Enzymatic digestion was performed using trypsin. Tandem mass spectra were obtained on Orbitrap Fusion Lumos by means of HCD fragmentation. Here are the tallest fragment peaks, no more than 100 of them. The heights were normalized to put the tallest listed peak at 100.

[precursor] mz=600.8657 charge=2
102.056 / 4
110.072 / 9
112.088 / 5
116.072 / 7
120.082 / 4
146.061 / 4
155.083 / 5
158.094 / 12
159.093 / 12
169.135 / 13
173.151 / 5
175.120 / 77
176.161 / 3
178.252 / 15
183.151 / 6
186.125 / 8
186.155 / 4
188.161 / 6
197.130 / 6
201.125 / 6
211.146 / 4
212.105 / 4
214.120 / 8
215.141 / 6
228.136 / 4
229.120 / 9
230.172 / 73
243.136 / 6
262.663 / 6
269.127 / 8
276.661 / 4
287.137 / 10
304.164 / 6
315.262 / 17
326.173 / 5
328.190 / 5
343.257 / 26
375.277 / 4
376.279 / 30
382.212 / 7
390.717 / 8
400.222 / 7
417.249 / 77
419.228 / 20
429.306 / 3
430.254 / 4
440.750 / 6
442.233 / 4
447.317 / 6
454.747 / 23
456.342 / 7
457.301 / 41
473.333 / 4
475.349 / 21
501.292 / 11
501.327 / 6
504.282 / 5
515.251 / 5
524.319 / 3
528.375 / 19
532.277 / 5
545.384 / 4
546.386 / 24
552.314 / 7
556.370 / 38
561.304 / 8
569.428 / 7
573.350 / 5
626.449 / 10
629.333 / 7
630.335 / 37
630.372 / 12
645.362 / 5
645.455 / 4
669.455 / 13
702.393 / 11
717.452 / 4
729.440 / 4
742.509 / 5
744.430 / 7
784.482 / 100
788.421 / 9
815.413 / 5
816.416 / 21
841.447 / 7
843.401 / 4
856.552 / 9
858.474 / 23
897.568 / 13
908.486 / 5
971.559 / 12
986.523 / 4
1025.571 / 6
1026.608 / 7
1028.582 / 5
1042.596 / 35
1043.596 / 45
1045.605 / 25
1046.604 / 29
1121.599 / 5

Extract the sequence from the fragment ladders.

The precursor has m/z 600.8657 and charge 2+, which gives a neutral mass of 1199.717 Da.

y series, read from the C-terminus, starting from water plus a proton (19.018):
y1 175.120: +156.102 = R
y2 304.164: +129.044 = possibly E
y3 417.249: +113.085 = L/I
y4 532.277: +115.028 = D
y5 645.362: +113.085 = L/I
y6 744.430: +99.068 = V
y7 858.474: +114.044 = N
Spacing between the final y ion and MH+: 342.25 = L/I with the terminal +229.16

From a start of one proton (1.007), the b ions read from the N-terminal end:
b1 343.257: +342.250 = L/I with the terminal +229.16
b2 457.301: +114.044 = N
b3 556.370: +99.069 = V
b4 669.455: +113.085 = L/I
b5 784.482: +115.027 = D
b6 897.568: +113.086 = L/I
b7 1026.608: +129.040 = possibly E
Gap between the last b ion and the whole peptide (MH+, less water): 156.11 = R

These steps get as far as [+229.1629]-LNVLDL{129.040}R, leaving the gaps open. Read L as L or I.

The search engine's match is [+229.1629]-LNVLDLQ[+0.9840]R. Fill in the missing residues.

The gap of 129.040 is Q[+0.9840], calculated 129.043.
Whole peptide: calculated 1199.708 Da, measured 1199.717.

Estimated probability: 0.99
Matched peaks:
112.088 → imm. R-NH3
158.094 → y1-NH3
175.120 → y1
230.172 → intact tag
287.137 → y2-NH3
304.164 → y2
315.262 → a1
328.190 → internal VLD
343.257 → b1
400.222 → y3-NH3
417.249 → y3
429.306 → a2
442.233 → internal NVLD
457.301 → b2
515.251 → y4-NH3
528.375 → a3
532.277 → y4
556.370 → b3
645.362 → y5
669.455 → b4
744.430 → y6
784.482 → b5
841.447 → y7-NH3
858.474 → y7
897.568 → b6
1026.608 → b7